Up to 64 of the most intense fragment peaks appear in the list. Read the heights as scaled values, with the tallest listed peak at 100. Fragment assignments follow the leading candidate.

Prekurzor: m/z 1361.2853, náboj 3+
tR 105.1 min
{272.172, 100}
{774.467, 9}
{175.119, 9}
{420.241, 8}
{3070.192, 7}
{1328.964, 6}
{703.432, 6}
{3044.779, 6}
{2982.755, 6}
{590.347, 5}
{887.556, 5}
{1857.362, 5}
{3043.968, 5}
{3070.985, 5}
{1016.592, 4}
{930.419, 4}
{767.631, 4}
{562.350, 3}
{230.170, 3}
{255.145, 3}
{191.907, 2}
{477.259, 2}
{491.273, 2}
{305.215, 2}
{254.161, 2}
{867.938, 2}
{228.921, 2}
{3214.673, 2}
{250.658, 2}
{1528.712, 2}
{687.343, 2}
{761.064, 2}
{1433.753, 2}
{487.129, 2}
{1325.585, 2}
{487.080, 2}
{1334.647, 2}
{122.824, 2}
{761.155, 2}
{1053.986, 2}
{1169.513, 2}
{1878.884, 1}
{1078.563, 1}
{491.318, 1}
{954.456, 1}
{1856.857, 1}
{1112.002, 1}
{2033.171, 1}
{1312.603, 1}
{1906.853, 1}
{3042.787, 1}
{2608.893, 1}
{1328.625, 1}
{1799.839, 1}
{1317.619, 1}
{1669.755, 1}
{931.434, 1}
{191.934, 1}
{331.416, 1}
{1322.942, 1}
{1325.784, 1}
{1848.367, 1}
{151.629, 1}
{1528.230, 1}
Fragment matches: 175.119 y1, 272.172 y2, 687.343 y6, 930.419 y8, 867.938 y12 2+, 420.241 b1, 477.259 b2, 590.347 b3, 703.432 b4, 774.467 b5, 887.556 b6, 1016.592 b7, 254.161 y2-H2O, 255.145 y2-NH3, 1053.986 y16-H2O 2+, 1112.002 y17-NH3 2+, 1169.513 y18-NH3 2+, 1856.857 b30-H3PO4 2+, 562.350 a3, 1328.625 precursor-H3PO4 3+, 305.215 cleaved tag, 1857.362 b30-H3PO4 2+ 13C
Peptide candidates:
1) [+304.2071]-N[+0.9840]GILAIEGT[+79.9663]GSDVDDDMSGDEK[+304.2071]QDNESNVDPR (confidence 90%)
PTMs: a TMTpro tag on the N-terminus, deamidation on N1, phosphorylation on T9 and a TMTpro tag on K22
Calculated monoisotopic mass: 4080.8240 Da
Mass error: +2.5 ppm
Bond coverage: 12 of 31
Protein match: Ubiquitin carboxyl-terminal hydrolase 9X (Usp9x, P70398)
Location: 1583-1614
Organism: Mus musculus
Observed mass: 4080.834 Da
Order not fixed by the main ion series: G8-D20, E21-D24, N25-E26, S27-D30

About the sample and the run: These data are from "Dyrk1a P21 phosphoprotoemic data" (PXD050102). The origin of the sample is Mus musculus. Conditions of this sample: material: whole brain; time: postnatal day 21; extract: phosphopeptide immunoaffinity enrichment. Peptides were produced with trypsin as the protease. Data were collected with HCD fragmentation on Orbitrap Fusion.